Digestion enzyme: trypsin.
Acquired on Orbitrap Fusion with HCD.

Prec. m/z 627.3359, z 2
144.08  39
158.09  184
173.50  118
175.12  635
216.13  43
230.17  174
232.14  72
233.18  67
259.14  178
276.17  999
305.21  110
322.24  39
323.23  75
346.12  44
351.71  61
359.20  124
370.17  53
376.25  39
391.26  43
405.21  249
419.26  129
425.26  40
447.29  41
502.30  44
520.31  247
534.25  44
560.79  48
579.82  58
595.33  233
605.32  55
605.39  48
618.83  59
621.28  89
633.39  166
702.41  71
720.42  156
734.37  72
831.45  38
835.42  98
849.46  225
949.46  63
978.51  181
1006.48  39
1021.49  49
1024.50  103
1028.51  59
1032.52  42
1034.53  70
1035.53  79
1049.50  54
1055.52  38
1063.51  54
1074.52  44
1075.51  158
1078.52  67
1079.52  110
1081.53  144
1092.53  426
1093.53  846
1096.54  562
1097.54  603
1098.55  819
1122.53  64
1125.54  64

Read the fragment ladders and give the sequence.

Charge 2+ and m/z 627.3359 put the neutral mass of the precursor at 1252.657 Da.

y-ion series, C-terminus onward, starting at 19.018 (water plus a proton):
y1 175.12: +156.10 = R
y2 276.17: +101.05 = T
y3 405.21: +129.04 = E
y4 534.25: +129.04 = E
y5 621.28: +87.03 = S
y6 734.37: +113.09 = L/I
y7 835.42: +101.05 = T
The gap from the last y ion to the whole peptide (MH+) is 418.24, which corresponds to N with the terminal +304.21

Reading the b ions from the N-terminus, with a proton (1.007) as the start:
b1 419.26: +418.25 = N with the terminal +304.21
b2 520.31: +101.05 = T
b3 633.39: +113.08 = L/I
b4 720.42: +87.03 = S
b5 849.46: +129.04 = E
b6 978.51: +129.05 = E
(MH+ - H2O) less the final b ion: 257.14 = possibly R + T (order not shown)

(tmtpro)-NTLSEETR, calculated mass 1252.658 Da, is the peptide that was matched. The ladders do not distinguish L from I.

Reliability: 99%
Matched peaks:
158.09,y1-17
175.12,y1
259.14,y2-17
276.17,y2
305.21,whole tag
346.12,internal SEE
391.26,a1
405.21,y3
419.26,b1
502.30,b2-18
520.31,b2
534.25,y4
605.39,a3
618.83,precursor-17^2
621.28,y5
633.39,b3
702.41,b4-18
720.42,b4
734.37,y6
831.45,b5-18
835.42,y7
849.46,b5
978.51,b6